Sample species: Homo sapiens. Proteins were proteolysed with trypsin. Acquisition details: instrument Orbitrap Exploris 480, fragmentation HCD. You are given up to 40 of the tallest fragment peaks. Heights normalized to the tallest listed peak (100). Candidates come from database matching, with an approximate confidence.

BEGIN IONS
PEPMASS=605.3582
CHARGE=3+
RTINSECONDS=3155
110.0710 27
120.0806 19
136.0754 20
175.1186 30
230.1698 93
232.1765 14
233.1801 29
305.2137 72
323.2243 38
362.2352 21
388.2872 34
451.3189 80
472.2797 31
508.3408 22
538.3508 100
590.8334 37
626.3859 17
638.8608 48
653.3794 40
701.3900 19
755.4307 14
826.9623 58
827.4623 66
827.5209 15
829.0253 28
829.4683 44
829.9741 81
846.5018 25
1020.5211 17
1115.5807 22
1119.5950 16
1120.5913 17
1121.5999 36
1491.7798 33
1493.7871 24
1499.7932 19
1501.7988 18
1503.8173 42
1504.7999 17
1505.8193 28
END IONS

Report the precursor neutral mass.
A neutral mass of 1813.053 Da follows from (m/z − 1.00728) × 3.

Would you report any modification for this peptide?
Yes, list a TMTpro tag on the N-terminus, a TMTpro tag on K5, deamidation on N6 and a TMTpro tag on K8.

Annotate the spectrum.
451.3189 → y1
538.3508 → y2
653.3794 → y3
362.2352 → b1
638.8608 → b6 2+
120.0806 → imm F
136.0754 → imm Y
305.2137 → intact tag

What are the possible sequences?
[TMTpro]-GFGYK[TMTpro]N[Deamidated]SK[TMTpro], probability 0.99